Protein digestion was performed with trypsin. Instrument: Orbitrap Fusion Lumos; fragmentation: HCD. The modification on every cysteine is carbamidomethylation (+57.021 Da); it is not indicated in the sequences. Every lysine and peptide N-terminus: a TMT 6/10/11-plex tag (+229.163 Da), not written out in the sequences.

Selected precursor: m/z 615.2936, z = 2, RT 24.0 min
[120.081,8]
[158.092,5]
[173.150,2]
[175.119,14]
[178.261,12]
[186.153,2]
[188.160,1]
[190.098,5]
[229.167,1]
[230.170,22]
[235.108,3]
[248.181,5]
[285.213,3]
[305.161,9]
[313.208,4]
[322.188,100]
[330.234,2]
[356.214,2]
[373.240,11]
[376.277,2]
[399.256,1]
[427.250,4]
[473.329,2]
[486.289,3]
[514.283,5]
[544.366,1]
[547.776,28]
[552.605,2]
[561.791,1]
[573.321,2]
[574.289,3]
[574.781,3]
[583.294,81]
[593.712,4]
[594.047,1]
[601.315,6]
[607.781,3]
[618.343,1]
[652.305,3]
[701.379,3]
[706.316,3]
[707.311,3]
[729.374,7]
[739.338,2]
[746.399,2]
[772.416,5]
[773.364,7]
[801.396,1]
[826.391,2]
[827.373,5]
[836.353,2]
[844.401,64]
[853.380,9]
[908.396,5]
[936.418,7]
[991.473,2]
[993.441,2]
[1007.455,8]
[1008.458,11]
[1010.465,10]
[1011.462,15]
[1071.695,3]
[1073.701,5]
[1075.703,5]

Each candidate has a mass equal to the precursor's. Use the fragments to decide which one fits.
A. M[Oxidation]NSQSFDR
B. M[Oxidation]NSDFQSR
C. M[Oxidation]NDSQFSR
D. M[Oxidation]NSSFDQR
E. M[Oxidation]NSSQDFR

E
b and y ion matches: 4 for A, 4 for B, 3 for C, 4 for D and 6 for E.

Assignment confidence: 99%
Fragment annotation: 120.08 [F immonium], 158.09 [y1-NH3+], 175.12 [y1+], 230.17 [intact tag], 305.16 [y2-NH3+], 322.19 [y2+], 427.25 [b2-CH4SO+], 514.28 [b3-CH4SO+], 583.29 [prec-CH4SO++], 601.32 [b4-CH4SO+], 652.31 [y5+], 729.37 [b5-CH4SO+], 739.34 [y6+], 836.35 [y7-NH3+], 844.40 [b6-CH4SO+], 853.38 [y7+], 908.40 [b6+], 991.47 [b7-CH4SO+]